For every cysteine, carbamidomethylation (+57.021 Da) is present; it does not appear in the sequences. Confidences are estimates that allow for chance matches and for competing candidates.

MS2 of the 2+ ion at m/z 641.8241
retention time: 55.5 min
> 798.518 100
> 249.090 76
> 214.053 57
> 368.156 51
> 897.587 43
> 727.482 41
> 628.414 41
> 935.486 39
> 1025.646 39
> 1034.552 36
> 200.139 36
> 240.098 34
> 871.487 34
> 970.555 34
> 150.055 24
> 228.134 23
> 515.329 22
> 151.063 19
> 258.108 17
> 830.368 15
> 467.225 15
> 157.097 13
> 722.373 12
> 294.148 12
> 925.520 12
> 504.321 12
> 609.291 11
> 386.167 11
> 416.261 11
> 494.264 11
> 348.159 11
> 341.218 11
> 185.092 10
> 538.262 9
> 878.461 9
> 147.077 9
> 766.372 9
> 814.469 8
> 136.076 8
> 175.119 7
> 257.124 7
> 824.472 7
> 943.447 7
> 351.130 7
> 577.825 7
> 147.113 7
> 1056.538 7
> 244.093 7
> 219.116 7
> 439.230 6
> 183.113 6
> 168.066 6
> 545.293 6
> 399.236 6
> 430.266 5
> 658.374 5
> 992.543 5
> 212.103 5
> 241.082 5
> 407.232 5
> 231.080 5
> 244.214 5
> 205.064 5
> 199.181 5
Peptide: TM(ox)VGGVIDSLM(ox)K 99%
Mods: oxidation on M2 and oxidation on M11; Chemical formula: C53H95N13O19S2; Monoisotopic mass: 1281.6309 Da; Error: +2.2 ppm; Cleavages seen: 9 of 11; Order not fixed by the main ion series: T1-M2, G5-V6
Peak identities: {"147.113": "y1", "185.092": "b2-CH4SO", "231.080": "b2-H2O", "249.090": "b2", "294.148": "y2", "348.159": "b3", "407.232": "y3", "430.266": "y4-CH4SO", "494.264": "y4", "545.293": "y5-CH4SO", "609.291": "y5", "658.374": "y6-CH4SO", "722.373": "y6", "814.469": "y8-CH4SO", "871.487": "y9-CH4SO", "878.461": "y8", "935.486": "y9", "970.555": "y10-CH4SO", "1034.552": "y10"}
Likely interfering peptide: EQQVAVIVIQR (2+), giving y1 175.119, b2 258.108, b3 386.167, y3 416.261, y4 515.329, y5 628.414, y6 727.482, y7 798.518, y8 897.587, y9 1025.646

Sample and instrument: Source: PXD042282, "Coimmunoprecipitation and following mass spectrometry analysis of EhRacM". Material from Entamoeba histolytica HM-1:IMSS was analysed. Conditions of this sample: strain: HM-1:IMSS; material: trophozoites; genotype: HA-EhRacM overexpression; treatment: DSP crosslinking; medium: BIS medium; extract: anti-HA co-immunoprecipitation eluate. Peptides were generated by digestion with trypsin. For these measurements the instrument was Orbitrap Fusion Lumos.